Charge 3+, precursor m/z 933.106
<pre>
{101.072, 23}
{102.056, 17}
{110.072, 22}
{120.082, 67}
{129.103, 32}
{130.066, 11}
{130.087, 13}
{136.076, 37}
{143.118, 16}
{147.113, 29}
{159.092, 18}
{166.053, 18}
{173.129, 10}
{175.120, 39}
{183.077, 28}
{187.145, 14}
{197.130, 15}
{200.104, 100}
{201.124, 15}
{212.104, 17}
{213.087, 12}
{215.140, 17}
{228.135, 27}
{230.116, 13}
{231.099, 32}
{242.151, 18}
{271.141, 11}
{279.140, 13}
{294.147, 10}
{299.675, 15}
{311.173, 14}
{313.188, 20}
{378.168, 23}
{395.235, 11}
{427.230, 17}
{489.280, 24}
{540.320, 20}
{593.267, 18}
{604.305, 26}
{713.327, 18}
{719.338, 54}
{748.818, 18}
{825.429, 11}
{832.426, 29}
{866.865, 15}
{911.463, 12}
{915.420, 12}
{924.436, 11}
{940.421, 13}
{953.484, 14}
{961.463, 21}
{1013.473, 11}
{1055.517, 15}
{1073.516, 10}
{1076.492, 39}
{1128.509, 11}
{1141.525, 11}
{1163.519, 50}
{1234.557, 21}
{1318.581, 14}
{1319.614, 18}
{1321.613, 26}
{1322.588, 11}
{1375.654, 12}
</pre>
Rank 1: QTVSQWLQTLSGM(+15.99)SASDELDDSQVR
Probability: 90%
PTMs: oxidation on M13; Bond coverage: 11 of 24; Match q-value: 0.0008; From protein: Vacuolar protein sorting-associated protein 28 homolog (VPS28, Q9UK41); Precursor neutral mass: 2796.296 Da; Order taken from the database: Q1-T2, V3-M13, S22-V24
Peak identities:
101.072 → a1
102.056 → Imm-E
159.092 → Imm-W
175.120 → y1
212.104 → b2-H2O
213.087 → b2-NH3
230.116 → b2
294.147 → y5-NH3^2+
311.173 → b3-H2O
489.280 → y4
604.305 → y5
713.327 → b6-NH3
719.338 → y6
825.429 → b7-H2O
832.426 → y7
953.484 → b8-H2O
961.463 → y8
1055.517 → b9-NH3
1076.492 → y9
1163.519 → y10
1234.557 → y11
1321.613 → y12

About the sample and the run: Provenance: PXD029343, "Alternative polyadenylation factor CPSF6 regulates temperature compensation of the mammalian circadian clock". Sample from Homo sapiens. The sample: strain: U-2 OS; material: cells. Cleavage enzyme: trypsin. Tandem mass spectra were obtained on Q Exactive HF by means of HCD fragmentation.